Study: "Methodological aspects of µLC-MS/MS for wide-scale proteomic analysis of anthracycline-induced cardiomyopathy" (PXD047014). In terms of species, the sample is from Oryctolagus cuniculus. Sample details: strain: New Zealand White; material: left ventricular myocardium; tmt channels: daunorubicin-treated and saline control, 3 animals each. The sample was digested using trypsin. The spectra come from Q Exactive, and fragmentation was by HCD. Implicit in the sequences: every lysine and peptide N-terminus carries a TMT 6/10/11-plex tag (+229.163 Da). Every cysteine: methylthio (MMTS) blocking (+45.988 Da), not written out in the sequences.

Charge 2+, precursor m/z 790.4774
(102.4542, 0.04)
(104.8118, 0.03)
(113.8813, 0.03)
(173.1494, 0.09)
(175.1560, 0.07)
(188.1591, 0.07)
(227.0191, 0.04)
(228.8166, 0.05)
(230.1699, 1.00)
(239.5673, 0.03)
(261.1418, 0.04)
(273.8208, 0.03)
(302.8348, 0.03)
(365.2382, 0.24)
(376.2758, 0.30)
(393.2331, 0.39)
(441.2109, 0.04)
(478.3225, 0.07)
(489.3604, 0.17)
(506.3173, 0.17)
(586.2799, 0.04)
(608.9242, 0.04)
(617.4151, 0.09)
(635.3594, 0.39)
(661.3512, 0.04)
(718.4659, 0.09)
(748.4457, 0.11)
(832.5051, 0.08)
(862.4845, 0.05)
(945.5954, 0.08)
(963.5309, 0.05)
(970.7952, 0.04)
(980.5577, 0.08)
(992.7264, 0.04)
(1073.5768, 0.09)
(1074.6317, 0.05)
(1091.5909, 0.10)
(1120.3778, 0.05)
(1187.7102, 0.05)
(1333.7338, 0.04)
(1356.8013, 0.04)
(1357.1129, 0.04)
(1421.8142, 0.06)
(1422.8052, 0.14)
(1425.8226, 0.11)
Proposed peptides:
1. YLELNTQIK (prob. 99%)
Modifications: only the fixed ones
Monoisotopic mass: 1578.9387 Da
Intensity explained: 72%
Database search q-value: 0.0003
Protein's organism: Oryctolagus cuniculus
Neutral mass: 1578.940 Da
Residues whose order the peaks leave open: none
Fragment annotation:
  230.17 intact tag
  365.24 a1
  376.28 y1
  393.23 b1
  478.32 a2
  489.36 y2
  506.32 b2
  617.42 y3
  635.36 b3
  718.47 y4
  748.45 b4
  832.51 y5
  862.48 b5
  945.60 y6
  963.53 b6
  1073.58 b7-18
  1074.63 y7
  1091.59 b7
  1187.71 y8